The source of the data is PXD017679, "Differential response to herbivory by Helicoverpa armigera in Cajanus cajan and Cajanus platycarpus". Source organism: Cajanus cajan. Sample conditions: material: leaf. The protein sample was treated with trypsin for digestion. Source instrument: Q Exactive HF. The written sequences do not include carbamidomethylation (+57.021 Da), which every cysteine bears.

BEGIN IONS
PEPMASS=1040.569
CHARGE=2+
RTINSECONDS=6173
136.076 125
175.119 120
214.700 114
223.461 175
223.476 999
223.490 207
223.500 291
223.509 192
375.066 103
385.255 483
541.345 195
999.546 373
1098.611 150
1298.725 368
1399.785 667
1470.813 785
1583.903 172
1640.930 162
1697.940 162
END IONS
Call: VGPEGGLATSLVTEVEGVPLR
Confidence in the match: confident, 99%
PTMs: none
Intensity explained: 62%
Bonds covered: 11 of 20
Taxon: Cajanus cajan
Precursor neutral mass: 2079.123 Da
Order not fixed by the main ion series: V1-E4, S10-L11, T13-E16, G17-V18, P19-L20
Ion assignments: 175.119 -> y1, 385.255 -> y3, 541.345 -> y5, 999.546 -> y9, 1098.611 -> y10, 1298.725 -> y12, 1399.785 -> y13, 1470.813 -> y14, 1583.903 -> y15, 1640.930 -> y16, 1697.940 -> y17